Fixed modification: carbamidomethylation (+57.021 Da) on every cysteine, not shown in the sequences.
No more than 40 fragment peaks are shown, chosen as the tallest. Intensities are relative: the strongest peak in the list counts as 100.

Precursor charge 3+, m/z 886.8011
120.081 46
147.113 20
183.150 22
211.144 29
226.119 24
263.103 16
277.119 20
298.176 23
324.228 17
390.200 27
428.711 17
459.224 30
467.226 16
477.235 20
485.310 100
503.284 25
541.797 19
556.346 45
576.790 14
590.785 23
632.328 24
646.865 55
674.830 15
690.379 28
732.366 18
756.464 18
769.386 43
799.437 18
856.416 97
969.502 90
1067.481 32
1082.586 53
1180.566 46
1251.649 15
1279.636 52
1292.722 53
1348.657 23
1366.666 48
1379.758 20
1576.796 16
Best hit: FDTGDDRLFLVSPLIISHEINQ[Deamidated]K - good or FDTGDDRLFLVSPLIISHEIN[Deamidated]QK - speculative
Modified residues: deamidation on Q22
Chemical formula: C120H188N30O38
Theoretical neutral mass: 2657.3701 Da
Mass error: +4.3 ppm
Protein's organism: Homo sapiens
Order not shown by the fragments: F1-D2, T3-F9, N21-Q22
Peaks accounted for for the leading candidate:
y7: 856.416
y8: 969.502
y11^2: 646.865
y9: 1082.586
y11: 1292.722
b11: 1279.636
b12: 1366.666
imm(F): 120.081
b10: 1180.566
y6: 769.386
b9: 1067.481
internal-PL: 211.144
y12^2: 690.379
y3: 390.200
y4: 503.284
y5: 632.328
internal-SPL: 298.176
b12-H2O: 1348.657
b10^2: 590.785
internal-PL-CO: 183.150
y12: 1379.758
y1: 147.113
y9^2: 541.797
y21^3: 799.437
b13^2: 732.366
y7^2: 428.711
internal-PLI: 324.228
b2: 263.103
internal-ISHE: 467.226
b14: 1576.796
b12-H2O^2: 674.830

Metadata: Material from Homo sapiens was analysed. Peptide fragmentation: HCD.